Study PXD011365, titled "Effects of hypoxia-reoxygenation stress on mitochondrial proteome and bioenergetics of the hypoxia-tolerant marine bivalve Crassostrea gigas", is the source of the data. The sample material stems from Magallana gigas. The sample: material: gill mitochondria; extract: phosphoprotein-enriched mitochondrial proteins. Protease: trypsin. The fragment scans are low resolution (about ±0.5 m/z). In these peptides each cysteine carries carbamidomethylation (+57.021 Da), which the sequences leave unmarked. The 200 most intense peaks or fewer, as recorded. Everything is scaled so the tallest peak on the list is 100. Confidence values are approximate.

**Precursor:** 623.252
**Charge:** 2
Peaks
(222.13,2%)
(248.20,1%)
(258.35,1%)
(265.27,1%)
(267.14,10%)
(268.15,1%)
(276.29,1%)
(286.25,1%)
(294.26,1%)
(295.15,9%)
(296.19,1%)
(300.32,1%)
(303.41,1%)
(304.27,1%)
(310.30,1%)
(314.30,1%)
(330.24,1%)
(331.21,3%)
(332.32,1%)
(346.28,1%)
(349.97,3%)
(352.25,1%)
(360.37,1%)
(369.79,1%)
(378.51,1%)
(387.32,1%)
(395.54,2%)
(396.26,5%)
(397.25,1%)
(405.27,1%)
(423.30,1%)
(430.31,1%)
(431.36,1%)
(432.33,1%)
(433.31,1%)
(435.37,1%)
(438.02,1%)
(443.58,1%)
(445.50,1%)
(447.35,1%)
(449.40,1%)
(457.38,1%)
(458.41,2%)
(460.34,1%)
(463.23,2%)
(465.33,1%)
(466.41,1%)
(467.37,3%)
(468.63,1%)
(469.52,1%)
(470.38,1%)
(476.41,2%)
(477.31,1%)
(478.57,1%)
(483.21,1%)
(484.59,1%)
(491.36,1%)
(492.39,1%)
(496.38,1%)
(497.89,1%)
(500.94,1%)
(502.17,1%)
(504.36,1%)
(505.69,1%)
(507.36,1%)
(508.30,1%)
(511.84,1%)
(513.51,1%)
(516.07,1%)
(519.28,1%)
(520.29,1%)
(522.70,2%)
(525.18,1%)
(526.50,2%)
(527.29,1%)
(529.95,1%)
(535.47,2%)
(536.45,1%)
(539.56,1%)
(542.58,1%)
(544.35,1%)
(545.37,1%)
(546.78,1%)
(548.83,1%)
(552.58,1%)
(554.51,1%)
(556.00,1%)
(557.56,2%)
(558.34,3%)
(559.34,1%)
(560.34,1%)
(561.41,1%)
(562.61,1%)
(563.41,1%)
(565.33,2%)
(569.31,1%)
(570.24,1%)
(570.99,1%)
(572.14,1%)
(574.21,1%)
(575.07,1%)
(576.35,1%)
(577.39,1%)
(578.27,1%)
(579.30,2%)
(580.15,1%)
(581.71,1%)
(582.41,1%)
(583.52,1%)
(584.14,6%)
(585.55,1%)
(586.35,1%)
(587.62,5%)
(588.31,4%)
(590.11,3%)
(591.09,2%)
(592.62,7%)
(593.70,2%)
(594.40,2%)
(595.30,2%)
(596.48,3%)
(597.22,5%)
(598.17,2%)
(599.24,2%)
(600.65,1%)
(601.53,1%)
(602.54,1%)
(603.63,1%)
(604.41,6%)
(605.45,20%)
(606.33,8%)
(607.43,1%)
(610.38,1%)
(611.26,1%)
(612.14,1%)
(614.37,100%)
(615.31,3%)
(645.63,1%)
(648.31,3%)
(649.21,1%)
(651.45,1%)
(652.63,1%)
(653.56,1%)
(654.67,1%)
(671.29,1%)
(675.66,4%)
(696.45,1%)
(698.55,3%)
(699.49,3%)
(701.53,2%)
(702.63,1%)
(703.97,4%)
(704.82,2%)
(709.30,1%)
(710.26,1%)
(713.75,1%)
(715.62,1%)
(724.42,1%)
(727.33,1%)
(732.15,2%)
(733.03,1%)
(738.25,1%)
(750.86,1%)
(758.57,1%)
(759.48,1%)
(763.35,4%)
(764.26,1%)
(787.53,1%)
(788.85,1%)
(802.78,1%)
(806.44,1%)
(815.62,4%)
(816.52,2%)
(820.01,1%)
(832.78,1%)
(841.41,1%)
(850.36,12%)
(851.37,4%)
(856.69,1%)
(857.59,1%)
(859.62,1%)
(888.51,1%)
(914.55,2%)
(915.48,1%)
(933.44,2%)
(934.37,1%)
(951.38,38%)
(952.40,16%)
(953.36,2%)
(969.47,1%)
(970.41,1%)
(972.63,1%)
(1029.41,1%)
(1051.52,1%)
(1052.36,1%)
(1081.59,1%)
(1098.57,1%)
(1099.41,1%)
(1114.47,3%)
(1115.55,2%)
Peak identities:
ion	m/z
a2	267.14
b2	295.15
b3	396.26
b3+i	397.25
y8²⁺	476.41
prec-H2O²⁺	614.37
y5	648.31
y5+i	649.21
y6	763.35
y6+i	764.26
y7	850.36
y7+i	851.37
y8	951.38
y9	1114.47
y9+i	1115.55
Leading candidate: MYTSDENEEK
How sure: firm, 99%
Theoretical neutral mass: 1244.4867 Da
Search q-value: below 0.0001
Residues whose order the peaks leave open: E6-K10